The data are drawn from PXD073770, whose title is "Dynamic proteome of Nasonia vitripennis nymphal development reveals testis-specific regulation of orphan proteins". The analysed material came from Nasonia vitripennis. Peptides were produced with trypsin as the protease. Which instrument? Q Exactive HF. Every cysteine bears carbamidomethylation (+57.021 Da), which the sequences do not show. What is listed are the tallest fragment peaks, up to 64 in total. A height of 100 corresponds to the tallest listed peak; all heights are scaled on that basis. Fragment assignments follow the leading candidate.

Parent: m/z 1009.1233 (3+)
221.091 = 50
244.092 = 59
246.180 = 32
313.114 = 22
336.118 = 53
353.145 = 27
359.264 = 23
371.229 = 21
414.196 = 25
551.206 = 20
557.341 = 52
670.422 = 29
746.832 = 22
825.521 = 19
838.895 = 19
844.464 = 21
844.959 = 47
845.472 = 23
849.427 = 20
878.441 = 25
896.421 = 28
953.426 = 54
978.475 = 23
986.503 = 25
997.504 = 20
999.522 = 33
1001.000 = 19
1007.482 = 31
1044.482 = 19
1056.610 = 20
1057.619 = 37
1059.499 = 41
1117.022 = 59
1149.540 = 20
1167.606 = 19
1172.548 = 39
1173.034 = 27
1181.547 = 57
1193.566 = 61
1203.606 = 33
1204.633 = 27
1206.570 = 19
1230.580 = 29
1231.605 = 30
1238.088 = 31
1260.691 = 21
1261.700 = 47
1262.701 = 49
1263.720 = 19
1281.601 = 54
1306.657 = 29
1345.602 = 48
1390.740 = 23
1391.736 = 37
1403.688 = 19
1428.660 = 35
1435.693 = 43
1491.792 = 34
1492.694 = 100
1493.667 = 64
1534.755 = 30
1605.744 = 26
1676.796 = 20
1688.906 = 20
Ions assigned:
b2+ 221.091
y2+ 246.180
b3+ 336.118
y3+ 359.264
internal LNDA 414.196
b5+ 551.206
y12++ 746.832
y14++ 838.895
y7+ 849.427
y15++ 896.421
y16++ 953.426
y8+ 986.503
y18++ 1059.499
y19++ 1117.022
y20-CH4SO++ 1149.540
y20-H2O++ 1172.548
y20-NH3++ 1173.034
y20++ 1181.547
y10+ 1230.580
y21++ 1238.088
y22++ 1281.601
y11+ 1345.602
y12-CH4SO+ 1428.660
y13+ 1605.744
y14+ 1676.796
Best hit: GYDQSLEDVLNDAIFDEDHDEM(ox)VLVK, probability 99%
Modified residues: oxidation on M22; Calculated monoisotopic mass: 3024.3546 Da; Precursor error: -2.2 ppm; Protein match: GTP cyclohydrolase 1 (100121765, A0A7M7TD10); Location: 117-142; Measured neutral mass: 3024.348 Da